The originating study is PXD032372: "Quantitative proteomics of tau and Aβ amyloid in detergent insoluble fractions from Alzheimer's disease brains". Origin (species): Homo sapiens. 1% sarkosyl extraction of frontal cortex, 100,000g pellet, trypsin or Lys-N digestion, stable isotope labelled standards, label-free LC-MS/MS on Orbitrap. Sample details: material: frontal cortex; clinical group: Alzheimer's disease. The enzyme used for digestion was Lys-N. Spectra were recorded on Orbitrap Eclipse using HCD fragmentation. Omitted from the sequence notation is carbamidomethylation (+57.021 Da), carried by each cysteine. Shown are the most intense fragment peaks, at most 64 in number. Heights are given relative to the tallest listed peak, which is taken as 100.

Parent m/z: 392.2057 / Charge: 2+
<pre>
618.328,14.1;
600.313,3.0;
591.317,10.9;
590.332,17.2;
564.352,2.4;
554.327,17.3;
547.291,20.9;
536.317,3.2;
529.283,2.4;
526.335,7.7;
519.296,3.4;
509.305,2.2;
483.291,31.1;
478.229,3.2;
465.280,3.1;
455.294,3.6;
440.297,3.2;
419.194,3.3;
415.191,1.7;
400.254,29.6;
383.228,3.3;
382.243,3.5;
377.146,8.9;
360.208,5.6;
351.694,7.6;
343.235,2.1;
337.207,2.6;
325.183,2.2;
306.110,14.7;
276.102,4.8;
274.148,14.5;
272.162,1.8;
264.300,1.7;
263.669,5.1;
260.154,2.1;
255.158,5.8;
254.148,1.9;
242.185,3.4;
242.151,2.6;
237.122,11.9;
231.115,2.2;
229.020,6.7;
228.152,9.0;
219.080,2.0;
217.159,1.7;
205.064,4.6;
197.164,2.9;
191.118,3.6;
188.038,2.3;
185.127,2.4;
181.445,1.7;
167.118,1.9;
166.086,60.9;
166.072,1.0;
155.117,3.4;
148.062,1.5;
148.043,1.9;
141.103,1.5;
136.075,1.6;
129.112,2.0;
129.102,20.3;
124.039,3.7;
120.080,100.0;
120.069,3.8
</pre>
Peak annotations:
m/z 166.086: y1
m/z 237.122: y2
m/z 242.185: b2
m/z 343.235: b3
m/z 400.254: b4
m/z 547.291: b5
m/z 274.148: b5^2
m/z 618.328: b6
m/z 478.229: y5-64
m/z 382.243: b4-18
m/z 383.228: b4-17
m/z 483.291: b5-64
m/z 529.283: b5-18
m/z 554.327: b6-64
m/z 600.313: b6-18
m/z 519.296: a5
m/z 590.332: a6
m/z 360.208: precursor-64^2
m/z 205.064: internal GM[+15.9949]
m/z 219.080: internal M[+15.9949]A
m/z 254.148: internal LTG-18
m/z 272.162: internal LTG
m/z 276.102: internal GM[+15.9949]A
m/z 306.110: internal TGM[+15.9949]
m/z 377.146: internal TGM[+15.9949]A
m/z 419.194: internal LTGM[+15.9949]
m/z 120.080: imm(F)
Top candidate: KLTGM[+15.9949]AF [firm, 99%]
Calculated mass: 782.3997 Da | Mass error: -3.6 ppm | Share of listed intensity explained: 73% | Bond coverage: 5 of 6 | Measured neutral mass: 782.397 Da | Stretches of unproven order: K1-L2